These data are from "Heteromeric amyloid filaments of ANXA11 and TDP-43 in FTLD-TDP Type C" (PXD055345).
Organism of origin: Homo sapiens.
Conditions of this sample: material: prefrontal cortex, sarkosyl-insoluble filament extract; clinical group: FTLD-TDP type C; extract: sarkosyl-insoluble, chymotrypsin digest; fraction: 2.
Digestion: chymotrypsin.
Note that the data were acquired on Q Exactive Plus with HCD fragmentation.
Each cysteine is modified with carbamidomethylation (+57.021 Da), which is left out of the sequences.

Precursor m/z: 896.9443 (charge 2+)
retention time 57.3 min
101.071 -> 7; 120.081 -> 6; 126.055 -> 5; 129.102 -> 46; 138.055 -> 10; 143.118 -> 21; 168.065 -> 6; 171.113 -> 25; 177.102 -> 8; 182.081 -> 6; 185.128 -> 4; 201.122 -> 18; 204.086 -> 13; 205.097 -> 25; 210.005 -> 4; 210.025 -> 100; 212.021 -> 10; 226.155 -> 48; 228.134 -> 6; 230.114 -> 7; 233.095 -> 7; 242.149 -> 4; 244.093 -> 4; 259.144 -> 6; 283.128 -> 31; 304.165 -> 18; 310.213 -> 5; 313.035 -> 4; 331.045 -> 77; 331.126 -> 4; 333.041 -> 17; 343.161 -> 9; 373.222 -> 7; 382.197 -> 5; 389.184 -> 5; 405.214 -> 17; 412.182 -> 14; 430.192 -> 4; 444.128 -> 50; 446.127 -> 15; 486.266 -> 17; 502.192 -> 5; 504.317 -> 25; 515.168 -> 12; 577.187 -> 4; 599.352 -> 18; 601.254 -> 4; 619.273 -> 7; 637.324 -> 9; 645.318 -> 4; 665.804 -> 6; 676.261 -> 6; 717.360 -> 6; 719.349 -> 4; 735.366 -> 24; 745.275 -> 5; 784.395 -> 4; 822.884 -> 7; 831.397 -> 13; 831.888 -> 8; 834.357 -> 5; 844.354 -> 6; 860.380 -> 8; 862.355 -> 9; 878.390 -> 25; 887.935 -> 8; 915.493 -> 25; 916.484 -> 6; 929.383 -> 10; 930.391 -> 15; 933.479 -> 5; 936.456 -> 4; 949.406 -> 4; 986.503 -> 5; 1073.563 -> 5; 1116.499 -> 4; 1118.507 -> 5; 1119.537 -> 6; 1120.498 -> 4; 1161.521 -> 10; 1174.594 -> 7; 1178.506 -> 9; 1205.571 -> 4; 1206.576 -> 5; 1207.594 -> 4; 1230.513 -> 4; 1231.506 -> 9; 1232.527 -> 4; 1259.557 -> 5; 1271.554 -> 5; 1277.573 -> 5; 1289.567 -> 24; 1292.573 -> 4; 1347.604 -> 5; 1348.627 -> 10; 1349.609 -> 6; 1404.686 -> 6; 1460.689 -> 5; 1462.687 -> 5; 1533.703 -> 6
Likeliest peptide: KMETETSAPGEQPKFL [0.90]
Chemical formula: C78H125N19O27S; Theoretical neutral mass: 1791.8713 Da; Mass error: +1.5 ppm; Cleavages seen: 7 of 15; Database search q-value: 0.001; Taxon: Homo sapiens; Observed mass: 1791.874 Da
Labelled peaks:
m/z 101.071: imm(Q)
m/z 120.081: imm(F)
m/z 389.184: b3
m/z 504.317: y4
m/z 601.254: b5-18
m/z 619.273: b5
m/z 822.884: b15-17^2
m/z 831.397: b15^2
m/z 860.380: b8-18
m/z 878.390: b8
m/z 887.935: prec-18^2
m/z 915.493: y8
m/z 1073.563: y10
m/z 1161.521: b11
m/z 1174.594: y11
m/z 1271.554: b12-18
m/z 1289.567: b12
m/z 1404.686: y13